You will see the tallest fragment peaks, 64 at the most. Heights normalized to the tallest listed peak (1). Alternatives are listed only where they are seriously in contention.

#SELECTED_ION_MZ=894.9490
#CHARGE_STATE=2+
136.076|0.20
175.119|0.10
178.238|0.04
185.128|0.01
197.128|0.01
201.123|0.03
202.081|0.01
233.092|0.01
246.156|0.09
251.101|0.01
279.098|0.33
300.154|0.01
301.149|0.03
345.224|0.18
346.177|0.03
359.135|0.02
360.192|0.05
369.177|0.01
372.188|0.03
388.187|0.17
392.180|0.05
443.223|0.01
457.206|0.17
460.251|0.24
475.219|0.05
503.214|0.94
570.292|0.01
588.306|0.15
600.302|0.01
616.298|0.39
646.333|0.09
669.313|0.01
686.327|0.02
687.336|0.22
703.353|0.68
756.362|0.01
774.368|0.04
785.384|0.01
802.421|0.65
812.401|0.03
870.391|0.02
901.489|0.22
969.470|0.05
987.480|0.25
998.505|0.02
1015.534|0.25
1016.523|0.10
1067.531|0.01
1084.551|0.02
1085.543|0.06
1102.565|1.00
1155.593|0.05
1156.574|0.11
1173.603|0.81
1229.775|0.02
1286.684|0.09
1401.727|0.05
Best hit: (pyro)-QLYDLASNVVGWDVAR - 0.99
Modifications: cyclisation to pyroglutamate on the N-terminus
Calculated mass: 1787.8842 Da
Precursor error: -0.4 ppm
Intensity explained: 93%
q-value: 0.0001
Source protein: Probable malonyl-CoA-acyl carrier protein transacylase, mitochondrial (LOC113500975, A0A7E5WAP3)
Position in protein: 110-125
Observed mass: 1787.883 Da
Peak assignments:
175.119	y1
246.156	y2
345.224	y3
460.251	y4
646.333	y5
703.353	y6
802.421	y7
901.489	y8
1015.534	y9
1102.565	y10
1173.603	y11
1286.684	y12
388.187	b3
503.214	b4
616.298	b5
687.336	b6
774.368	b7
987.480	b9
443.223	y4-NH3
686.327	y6-NH3
998.505	y9-NH3
1084.551	y10-H2O
1085.543	y10-NH3
1155.593	y11-H2O
1156.574	y11-NH3
756.362	b7-H2O
969.470	b9-H2O
197.128	a2
360.192	a3
475.219	a4
588.306	a5
185.128	int(LA)
202.081	int(SN)
251.101	int(YD-CO)
279.098	int(YD)
300.154	int(DLA)
301.149	int(SNV)
359.135	int(GWD)
372.188	int(ASNV)
392.180	int(LYD)
136.076	imm Y

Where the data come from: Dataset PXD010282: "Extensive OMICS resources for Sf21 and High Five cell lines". Organisms in this study: Spodoptera frugiperda and Trichoplusia ni. Experimental condition: strain: High Five; material: cells; extract: tryptic peptides, high pH reversed-phase prefractionated; method: MaxQuant Andromeda peak list, HCD FTMS. Proteolytic enzyme: trypsin. Fragment peaks have been charge-reduced to 1+ wherever their charge could be determined.